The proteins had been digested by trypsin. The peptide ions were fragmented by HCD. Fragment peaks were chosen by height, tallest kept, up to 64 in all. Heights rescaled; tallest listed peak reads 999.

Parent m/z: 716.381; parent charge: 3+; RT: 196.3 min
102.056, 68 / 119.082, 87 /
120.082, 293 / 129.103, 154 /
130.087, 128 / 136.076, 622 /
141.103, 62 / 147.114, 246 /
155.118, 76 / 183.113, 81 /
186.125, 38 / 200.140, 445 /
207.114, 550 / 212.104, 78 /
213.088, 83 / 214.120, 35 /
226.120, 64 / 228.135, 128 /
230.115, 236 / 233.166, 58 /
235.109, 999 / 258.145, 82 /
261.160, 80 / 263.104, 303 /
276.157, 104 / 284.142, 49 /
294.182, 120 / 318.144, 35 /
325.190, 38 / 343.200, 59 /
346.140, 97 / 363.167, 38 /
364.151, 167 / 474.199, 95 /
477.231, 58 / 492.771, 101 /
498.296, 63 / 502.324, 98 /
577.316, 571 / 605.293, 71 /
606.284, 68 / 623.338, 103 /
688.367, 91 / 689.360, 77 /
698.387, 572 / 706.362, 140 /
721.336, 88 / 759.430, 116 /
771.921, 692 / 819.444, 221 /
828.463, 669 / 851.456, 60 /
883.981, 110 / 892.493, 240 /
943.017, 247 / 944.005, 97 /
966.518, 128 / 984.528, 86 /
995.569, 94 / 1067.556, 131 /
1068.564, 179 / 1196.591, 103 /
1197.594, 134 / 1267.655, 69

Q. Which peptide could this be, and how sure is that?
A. DFTQLFPRASPQAADLLEK (confidence 99%)

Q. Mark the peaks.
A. y1 (147.114), y2 (276.157), y4 (502.324), y7 (759.430), y9²⁺ (492.771), y13²⁺ (698.387), y14²⁺ (771.921), y15²⁺ (828.463), y16²⁺ (892.493), y17²⁺ (943.017), b2 (263.104), b3 (364.151), b5 (605.293), y1-H2O (129.103), y1-NH3 (130.087), y2-H2O (258.145), y16-NH3²⁺ (883.981), b3-H2O (346.140), b4-H2O (474.199), a2 (235.109), internal TQ-H2O (212.104), internal PQ (226.120), internal TQ (230.115), internal LF-CO (233.166), internal LF (261.160), internal TQL-H2O (325.190), internal TQL (343.200), imm. E (102.056), imm. F (120.082)

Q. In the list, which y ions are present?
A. y1, y2, y4, y7, y9, y13, y14, y15, y16 and y17.

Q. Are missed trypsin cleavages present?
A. 1 missed, following R8.

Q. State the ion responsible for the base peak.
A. The peak at m/z 235.109 comes from a2, that is, the first 2 residues (DF), charge 1+, minus CO.

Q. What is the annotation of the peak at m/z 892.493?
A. For m/z 892.493, the assignment is y16²⁺: the last 16 residues (QLFPRASPQAADLLEK), charge 2+.